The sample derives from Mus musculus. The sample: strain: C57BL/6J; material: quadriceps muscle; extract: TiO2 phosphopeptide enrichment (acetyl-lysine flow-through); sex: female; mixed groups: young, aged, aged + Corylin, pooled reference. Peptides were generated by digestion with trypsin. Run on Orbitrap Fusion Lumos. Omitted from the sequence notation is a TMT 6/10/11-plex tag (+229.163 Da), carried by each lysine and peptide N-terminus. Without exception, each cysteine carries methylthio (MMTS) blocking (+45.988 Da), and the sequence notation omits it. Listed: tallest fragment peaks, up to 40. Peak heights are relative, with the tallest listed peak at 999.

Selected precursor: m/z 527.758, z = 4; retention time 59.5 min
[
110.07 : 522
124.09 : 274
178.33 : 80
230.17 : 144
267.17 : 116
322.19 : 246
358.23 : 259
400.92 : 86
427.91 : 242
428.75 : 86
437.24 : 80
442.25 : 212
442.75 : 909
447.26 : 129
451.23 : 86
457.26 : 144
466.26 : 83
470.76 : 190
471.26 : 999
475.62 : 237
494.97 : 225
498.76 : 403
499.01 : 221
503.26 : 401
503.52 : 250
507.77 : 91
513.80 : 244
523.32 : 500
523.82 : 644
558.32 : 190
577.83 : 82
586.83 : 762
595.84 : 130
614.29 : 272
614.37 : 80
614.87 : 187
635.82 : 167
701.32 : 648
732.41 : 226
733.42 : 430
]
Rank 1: FRVT[+79.9663]GLTEGHSYEFR, probability 0.85 or FRVTGLT[+79.9663]EGHSYEFR, probability 0.15
Mods: phosphorylation on T4; Calculated mass: 2107.0091 Da; Share of listed intensity explained: 36%; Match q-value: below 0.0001; From protein: Titin (Ttn, A2ASS6); Taxon: Mus musculus
Ions assigned, assuming the first:
- 586.83: b9-98(2+)
- 701.32: y5
- 110.07: immonium H
- 503.26: p-98(4+)
- 614.29: y4
- 358.23: b4-98(2+)
- 503.52: p-98(4+) M+1
- 322.19: y2
- 558.32: b8-98(2+)
- 635.82: b9(2+)
- 230.17: cleaved tag
- 267.17: b2(2+)
- 451.23: y3